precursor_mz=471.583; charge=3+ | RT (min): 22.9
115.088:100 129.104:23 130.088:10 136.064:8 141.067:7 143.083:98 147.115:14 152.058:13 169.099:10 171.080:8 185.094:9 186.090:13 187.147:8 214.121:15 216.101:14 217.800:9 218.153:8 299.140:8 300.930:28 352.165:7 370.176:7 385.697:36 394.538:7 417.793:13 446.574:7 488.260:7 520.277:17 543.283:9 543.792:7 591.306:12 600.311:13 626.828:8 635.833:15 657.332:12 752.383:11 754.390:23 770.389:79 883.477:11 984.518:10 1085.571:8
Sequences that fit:
* AAANTTLP(+15.99)HSSGAAK (85%)
* AAANTTLPH(+15.99)SSGAAK (5%)
The site of the modification is ambiguous.
Formula: C58H97N19O22
Theoretical neutral mass: 1411.7056 Da
Matched intensity: 74%
Bonds covered: 10 of 14
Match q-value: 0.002
Measured neutral mass: 1411.727 Da
Residues the ladder does not order: S10-A13
What each peak is for the first candidate:
mz,ion
147.115,y1
218.153,y2
520.277,y6
657.332,y7
770.389,y8
385.697,y8^2+
883.477,y9
984.518,y10
1085.571,y11
543.283,y11^2+
600.311,y12^2+
635.833,y13^2+
143.083,b2
214.121,b3
129.104,y1-H2O
130.088,y1-NH3
752.383,y8-H2O
591.306,y12-H2O^2+
626.828,y13-H2O^2+
115.088,a2
186.090,int. AN
216.101,int. NT

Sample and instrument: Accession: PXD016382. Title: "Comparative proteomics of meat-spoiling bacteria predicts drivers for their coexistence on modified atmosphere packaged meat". Sample details: material: bacterial cells; medium: meat simulation medium; time: exponential growth phase. The proteins were cleaved with trypsin. Instrument = Q Exactive HF-X; fragmentation = HCD.